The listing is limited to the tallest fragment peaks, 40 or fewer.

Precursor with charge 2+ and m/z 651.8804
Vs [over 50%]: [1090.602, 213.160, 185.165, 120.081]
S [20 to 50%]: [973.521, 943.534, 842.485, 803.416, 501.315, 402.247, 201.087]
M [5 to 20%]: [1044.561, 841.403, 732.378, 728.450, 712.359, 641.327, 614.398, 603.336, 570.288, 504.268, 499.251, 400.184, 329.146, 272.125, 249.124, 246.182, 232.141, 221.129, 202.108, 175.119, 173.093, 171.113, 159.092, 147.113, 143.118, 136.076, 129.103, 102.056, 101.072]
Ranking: {"LVFTNNLVGLGR": "confident"}
Modifications: none | Chemical formula: C59H99N17O16 | Calculated mass: 1301.7456 Da | Matched intensity: 63% | Cleavages seen: 9 of 11 | Organism: Ectocarpus siliculosus | Residues the ladder does not order: L1-V2, G9-L10
Labelled peaks:
- y1 +R, 175.119
- y2 +G, 232.141
- y4 +GL, 402.247
- y5 +V, 501.315
- y6 +L, 614.398
- y7 +N, 728.450
- y8 +N, 842.485
- y9 +T, 943.534
- y10 +F, 1090.602
- b2 +LV, 213.160
- a2, 185.165
- internal GL-CO, 143.118
- internal GL, 171.113
- internal FT-CO, 221.129
- internal FT, 249.124
- immonium F, 120.081
Further peaks fit a co-eluting peptide: AEQAVAAAEAAGIAEVEEVK, 3+, precursor 652.67. Ions: y1 147.113, b2 201.087, y2 246.182, b3 329.146, b4 400.184, b5 499.251, y4 504.268, b6 570.288, y5 603.336, b7 641.327, b8 712.359, y6 732.378, y7 803.416, b9 841.403, y9 973.521, y10 1044.561

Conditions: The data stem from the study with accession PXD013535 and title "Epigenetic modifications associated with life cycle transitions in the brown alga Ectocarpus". The specimen is from Ectocarpus siliculosus. Experimental condition: strain: Ec32; material: histones from isolated nuclei; extract: acid-extracted histones, SDS-PAGE gel band, protease digest. Digestion: trypsin. Run on Q Exactive HF-X, fragmented with HCD.